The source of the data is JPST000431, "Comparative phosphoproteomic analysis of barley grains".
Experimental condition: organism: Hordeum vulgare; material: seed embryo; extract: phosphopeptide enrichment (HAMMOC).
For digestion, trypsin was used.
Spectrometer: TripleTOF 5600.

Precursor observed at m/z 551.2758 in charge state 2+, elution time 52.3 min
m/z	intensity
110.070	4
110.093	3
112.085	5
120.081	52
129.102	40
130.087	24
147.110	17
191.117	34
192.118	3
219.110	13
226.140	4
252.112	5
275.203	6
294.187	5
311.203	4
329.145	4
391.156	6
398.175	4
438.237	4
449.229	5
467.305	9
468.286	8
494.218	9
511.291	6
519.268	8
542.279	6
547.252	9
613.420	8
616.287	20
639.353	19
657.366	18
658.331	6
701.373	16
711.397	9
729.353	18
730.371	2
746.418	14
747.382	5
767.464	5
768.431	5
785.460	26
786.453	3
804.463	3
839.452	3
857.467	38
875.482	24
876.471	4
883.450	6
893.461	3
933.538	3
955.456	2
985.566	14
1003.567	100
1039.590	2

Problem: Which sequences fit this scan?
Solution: AFGDRS(+79.97)LKK [secure]

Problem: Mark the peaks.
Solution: immonium R-NH3 (112.085), immonium F (120.081), y1-H2O (129.102), y1-NH3 (130.087), y1 (147.110), a2 (191.117), a2 M+1 (192.118), b2 (219.110), y2 (275.203), b4 (391.156), parent-H2O++ (542.279), b5 (547.252), y5-H3PO4 (613.420), b6-H3PO4 (616.287), y5 (711.397), b7-H3PO4 (729.353), y7-H3PO4 (785.460), b8-H3PO4 (857.467), y7 (883.450), b8 (955.456)